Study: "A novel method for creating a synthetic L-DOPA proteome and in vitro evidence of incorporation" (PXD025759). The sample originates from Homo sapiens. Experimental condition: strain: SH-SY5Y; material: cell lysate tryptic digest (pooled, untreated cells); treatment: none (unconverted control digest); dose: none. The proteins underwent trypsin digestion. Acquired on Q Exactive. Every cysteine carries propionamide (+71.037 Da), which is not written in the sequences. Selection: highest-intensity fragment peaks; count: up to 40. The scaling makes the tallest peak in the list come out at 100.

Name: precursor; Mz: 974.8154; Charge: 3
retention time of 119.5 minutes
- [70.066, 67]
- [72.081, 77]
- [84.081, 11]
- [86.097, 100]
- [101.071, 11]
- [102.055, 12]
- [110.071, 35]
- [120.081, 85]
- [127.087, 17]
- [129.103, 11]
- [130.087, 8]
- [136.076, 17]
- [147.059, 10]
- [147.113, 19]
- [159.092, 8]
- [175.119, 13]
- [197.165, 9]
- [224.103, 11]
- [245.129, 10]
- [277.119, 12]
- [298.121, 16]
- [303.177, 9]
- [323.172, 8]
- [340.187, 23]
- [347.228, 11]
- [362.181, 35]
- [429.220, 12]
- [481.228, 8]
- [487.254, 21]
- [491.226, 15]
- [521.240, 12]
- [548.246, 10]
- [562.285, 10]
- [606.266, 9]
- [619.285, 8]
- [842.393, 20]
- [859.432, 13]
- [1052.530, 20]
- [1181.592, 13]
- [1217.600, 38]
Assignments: 175.12 [y1 +R], 303.18 [y2 +Q], 606.27 [y4 +CE], 842.39 [y6 +HV], 1052.53 [y8 +PL], 562.29 [y9^2 +A], 362.18 [b3 +(pyro)-QIH], 491.23 [b4 +E], 548.25 [b5 +G], 619.29 [b6 +A], 245.13 [int(PF)], 277.12 [int(FE)], 521.24 [int(PFFE)], 70.07 [imm(P)], 72.08 [imm(V)], 86.10 [imm(L/I)], 101.07 [imm(Q)], 102.06 [imm(E)], 110.07 [imm(H)], 120.08 [imm(F)]
Proposed peptide: (pyro)-QIHEGASLPFFEVFVDAPLHVCEQR
Match confidence: 90%
Also possible: none
Mods: cyclisation to pyroglutamate on the N-terminus
Formula: C134H196N34O38S
Error: +2.5 ppm
Organism: Homo sapiens
Precursor neutral mass: 2921.424 Da
Order not shown by the fragments: Q1-H3, S7-D16, P18-L19, H20-V21, C22-E23